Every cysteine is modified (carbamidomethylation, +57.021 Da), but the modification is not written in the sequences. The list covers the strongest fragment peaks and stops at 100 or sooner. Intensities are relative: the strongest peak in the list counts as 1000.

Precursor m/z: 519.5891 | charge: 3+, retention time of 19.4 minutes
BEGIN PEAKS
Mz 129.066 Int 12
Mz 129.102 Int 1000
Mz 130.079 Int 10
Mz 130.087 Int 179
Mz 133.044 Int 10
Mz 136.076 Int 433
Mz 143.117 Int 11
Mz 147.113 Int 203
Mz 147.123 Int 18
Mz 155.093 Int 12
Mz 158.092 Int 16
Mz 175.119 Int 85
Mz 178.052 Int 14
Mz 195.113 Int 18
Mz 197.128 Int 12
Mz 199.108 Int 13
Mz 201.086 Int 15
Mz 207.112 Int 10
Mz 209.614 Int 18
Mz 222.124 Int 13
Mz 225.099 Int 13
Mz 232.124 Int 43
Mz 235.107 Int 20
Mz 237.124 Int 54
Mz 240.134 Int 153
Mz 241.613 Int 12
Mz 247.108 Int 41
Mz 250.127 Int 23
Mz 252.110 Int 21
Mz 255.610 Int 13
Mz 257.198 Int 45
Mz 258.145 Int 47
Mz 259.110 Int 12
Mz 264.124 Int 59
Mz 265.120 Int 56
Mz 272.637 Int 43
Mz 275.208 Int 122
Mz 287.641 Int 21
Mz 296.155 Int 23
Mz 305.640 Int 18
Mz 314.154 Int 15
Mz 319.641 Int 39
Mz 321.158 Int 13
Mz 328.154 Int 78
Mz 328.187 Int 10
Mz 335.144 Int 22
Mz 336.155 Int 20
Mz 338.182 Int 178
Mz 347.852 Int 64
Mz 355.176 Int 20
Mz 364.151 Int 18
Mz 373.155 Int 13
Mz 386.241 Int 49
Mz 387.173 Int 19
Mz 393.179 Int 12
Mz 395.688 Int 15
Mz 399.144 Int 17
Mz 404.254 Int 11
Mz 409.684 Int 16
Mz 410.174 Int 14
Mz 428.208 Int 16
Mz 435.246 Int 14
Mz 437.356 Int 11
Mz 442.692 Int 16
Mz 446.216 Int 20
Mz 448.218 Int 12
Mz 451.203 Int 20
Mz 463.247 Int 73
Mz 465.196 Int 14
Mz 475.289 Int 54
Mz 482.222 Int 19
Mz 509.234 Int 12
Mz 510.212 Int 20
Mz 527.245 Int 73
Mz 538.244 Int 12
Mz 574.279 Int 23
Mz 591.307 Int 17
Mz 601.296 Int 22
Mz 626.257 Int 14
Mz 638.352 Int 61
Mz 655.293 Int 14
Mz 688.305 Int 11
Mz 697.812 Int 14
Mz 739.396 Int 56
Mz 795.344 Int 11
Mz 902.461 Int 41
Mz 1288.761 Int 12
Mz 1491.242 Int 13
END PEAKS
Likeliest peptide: KM[Oxidation]NHQYTYAEKK
Conf.: very strong, 99%
Close rivals: n/a
PTMs: oxidation on M2
Chemical formula: C68H105N19O21S
Precursor mass error: +0.1 ppm
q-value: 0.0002
Measured neutral mass: 1555.745 Da
Order not fixed by the main ion series: K1-H4
Interpreted peaks: 129.102 -> y1-H2O+, 136.076 -> immonium Y, 147.113 -> y1+, 130.087 -> y1-NH3+, 275.208 -> y2+, 328.154 -> b5++, 527.245 -> b4+, 638.352 -> y5+, 264.124 -> b4++, 739.396 -> y6+, 475.289 -> y4+, 386.241 -> y3-H2O+, 257.198 -> y2-H2O+, 902.461 -> y7+, 319.641 -> b5-NH3++, 336.155 -> internal-TYA, 510.212 -> b4-NH3+, 451.203 -> b7-H2O++, 364.151 -> internal-YAE, 399.144 -> internal-M[Oxidation]NH, 409.684 -> b6++, 465.196 -> internal-TYAE, 655.293 -> b5+, 373.155 -> b3-NH3+, 255.610 -> b4-NH3++, 509.234 -> b4-H2O+, 259.110 -> b2-NH3+, 393.179 -> internal-QYT, 404.254 -> y3+

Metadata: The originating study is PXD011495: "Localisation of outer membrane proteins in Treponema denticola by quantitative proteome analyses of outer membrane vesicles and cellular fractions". Sample: Treponema denticola ATCC 35405. Recorded for this sample: strain: ATCC 35405. The peptides come from proteins digested with trypsin. The measurements were made on Q Exactive.